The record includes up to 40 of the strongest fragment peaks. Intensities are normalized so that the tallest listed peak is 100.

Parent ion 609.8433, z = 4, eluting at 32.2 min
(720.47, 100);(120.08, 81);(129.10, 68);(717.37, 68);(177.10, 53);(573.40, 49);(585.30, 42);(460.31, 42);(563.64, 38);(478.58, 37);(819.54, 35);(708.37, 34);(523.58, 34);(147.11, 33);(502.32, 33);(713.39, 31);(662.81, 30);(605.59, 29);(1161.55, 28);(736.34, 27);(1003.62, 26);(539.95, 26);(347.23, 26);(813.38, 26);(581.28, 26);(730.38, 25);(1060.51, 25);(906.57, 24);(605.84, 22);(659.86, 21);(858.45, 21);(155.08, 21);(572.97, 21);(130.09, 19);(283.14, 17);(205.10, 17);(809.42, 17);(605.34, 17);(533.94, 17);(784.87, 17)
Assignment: RGEIEKFQTTKDPSVFLLSLK (99%)
PTMs: none
Formula: C111H182N28O33
Monoisotopic mass: 2435.3424 Da
Precursor error: +0.7 ppm
Explained intensity: 68%
Cleavages seen: 11 of 20
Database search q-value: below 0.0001
Protein: Non-specific serine/threonine protein kinase (Amuc_1769, B2UMN1)
Location: 1053-1073
Organism: Akkermansia muciniphila
Observed mass: 2435.344 Da
Order not shown by the fragments: R1-E5, F7-K11, S19-L20
Fragment annotation:
(720.47, 100) y6;(120.08, 81) imm. F;(129.10, 68) y1-H2O;(717.37, 68) b12 2+;(177.10, 53) ?;(573.40, 49) y5;(585.30, 42) b5;(460.31, 42) y4;(563.64, 38) ?;(478.58, 37) b12 3+;(819.54, 35) y7;(708.37, 34) b12-H2O 2+;(523.58, 34) ?;(147.11, 33) y1;(502.32, 33) y9 2+;(713.39, 31) b6;(662.81, 30) ?;(605.59, 29) precursor-NH3 4+;(1161.55, 28) ?;(736.34, 27) ?;(1003.62, 26) y9;(539.95, 26) b14 3+;(347.23, 26) y3;(813.38, 26) ?;(581.28, 26) ?;(730.38, 25) ?;(1060.51, 25) ?;(906.57, 24) y8;(605.84, 22) precursor-NH3 4+ isotope;(659.86, 21) b11 2+;(858.45, 21) ?;(155.08, 21) ?;(572.97, 21) b15 3+;(130.09, 19) y1-NH3;(283.14, 17) ?;(205.10, 17) ?;(809.42, 17) b14 2+;(605.34, 17) precursor-H2O 4+;(533.94, 17) ?;(784.87, 17) ?
Apparently also in the isolation window: GFGPFYTSDGAGEHFLK, 3+, precursor 610.62. Ions: 205.10 b2 | 730.38 y6 | 858.45 y8 | 1060.51 y10 | 1161.55 y11

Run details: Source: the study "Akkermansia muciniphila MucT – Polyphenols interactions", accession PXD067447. Sample from Akkermansia muciniphila ATCC BAA-835. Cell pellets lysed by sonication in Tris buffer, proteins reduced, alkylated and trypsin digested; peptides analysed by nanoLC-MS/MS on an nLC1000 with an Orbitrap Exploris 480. Sample details: strain: MucT (ATCC BAA-835); material: cells; medium: basal medium; treatment: vehicle control; time: 12 h. Digestion of the proteins employed trypsin. Instrument and fragmentation method: Orbitrap Exploris 480, HCD.